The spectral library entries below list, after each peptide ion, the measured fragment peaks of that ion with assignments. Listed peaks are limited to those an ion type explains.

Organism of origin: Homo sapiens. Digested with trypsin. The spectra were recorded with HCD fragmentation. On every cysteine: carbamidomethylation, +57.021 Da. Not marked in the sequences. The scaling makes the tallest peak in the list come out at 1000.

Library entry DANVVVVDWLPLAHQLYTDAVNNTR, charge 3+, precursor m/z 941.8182
BEGIN PEAKS
[159.076, 120] a2
[159.091, 106] imm W
[171.149, 50] internal-VV-CO
[175.119, 38] y1
[186.087, 47] internal-AN
[186.123, 112] internal-NV-CO
[187.071, 230] b2
[199.144, 85] internal-VV
[214.118, 79] internal-NV
[273.118, 76] a3
[282.181, 51] internal-PLA
[283.103, 58] b3-H2O
[285.155, 60] internal-ANV
[301.113, 1000] b3
[313.186, 79] internal-NVV
[314.169, 91] internal-VVD
[372.187, 396] a4
[390.208, 43] y3
[400.182, 877] b4
[413.240, 52] internal-VVVD
[415.196, 66] internal-DWL
[419.239, 56] internal-PLAH
[471.255, 81] a5
[482.224, 167] b5-NH3
[499.250, 432] b5
[504.252, 100] y4
[514.265, 117] internal-VDWL
[547.297, 73] internal-PLAHQ
[581.288, 88] b6-NH3
[598.318, 182] b6
[603.320, 55] y5
[660.382, 76] internal-PLAHQL
[674.356, 343] y6
[697.387, 47] b7
[716.351, 117] y12++
[751.869, 52] y13++
[789.382, 74] y7
[848.428, 86] y15-NH3++
[856.937, 769] y15++
[890.429, 159] y8
[913.479, 183] y16++
[998.497, 42] b9
[1006.520, 177] y17++
[1053.494, 227] y9
[1064.034, 241] y18++
[1113.568, 313] y19++
[1154.594, 40] y20-NH3++
[1163.101, 378] y20++
[1166.577, 208] y10
[1212.640, 308] y21++
[1277.619, 50] y11-NH3
[1294.636, 185] y11
[1431.696, 251] y12
[1502.730, 99] y13
[1712.871, 375] y15
END PEAKS
Posterior probability: 99%

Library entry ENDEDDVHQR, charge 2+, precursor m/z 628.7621
BEGIN PEAKS
[102.055, 266] a1
[110.072, 549] imm H
[175.120, 435] y1
[226.082, 495] b2-H2O
[245.077, 164] internal-DE
[303.177, 747] y2
[341.109, 268] b3-H2O
[440.238, 982] y3
[522.278, 139] y4-NH3
[539.305, 516] y4
[555.732, 165] y9-NH3++
[619.754, 825] p-H2O++
[620.257, 1000] p-NH3++
[654.329, 424] y5
[769.358, 569] y6
[1013.413, 177] y8
END PEAKS
Posterior probability: 99%